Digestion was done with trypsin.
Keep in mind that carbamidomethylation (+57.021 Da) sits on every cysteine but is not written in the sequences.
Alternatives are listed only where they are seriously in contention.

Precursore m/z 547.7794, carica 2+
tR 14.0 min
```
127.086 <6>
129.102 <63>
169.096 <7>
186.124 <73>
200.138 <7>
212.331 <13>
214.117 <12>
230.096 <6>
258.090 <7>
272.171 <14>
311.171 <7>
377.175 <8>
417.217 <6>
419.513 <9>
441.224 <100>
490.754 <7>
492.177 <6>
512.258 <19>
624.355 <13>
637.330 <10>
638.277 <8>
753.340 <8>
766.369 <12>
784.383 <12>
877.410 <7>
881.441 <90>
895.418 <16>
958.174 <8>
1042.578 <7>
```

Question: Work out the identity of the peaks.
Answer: 129.10 y1-H2O+, 186.12 a2+, 214.12 b2+, 230.10 internal PC-CO, 258.09 internal PC, 311.17 b3+, 441.22 y7++, 490.75 y8++, 624.36 y5+, 638.28 internal PCSHR, 766.37 y6-H2O+, 784.38 y6+, 881.44 y7+

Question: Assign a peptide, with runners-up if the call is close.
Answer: NVPCSHRPK
Certainty: 0.98

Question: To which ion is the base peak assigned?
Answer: The peak at m/z 441.224 comes from y7++, that is, the last 7 residues (PCSHRPK), charge 2+.

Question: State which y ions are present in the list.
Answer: y5, y6, y7 and y8.

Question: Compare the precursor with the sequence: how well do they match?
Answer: Error in ppm: -0.8 (calculated m/z 547.7798).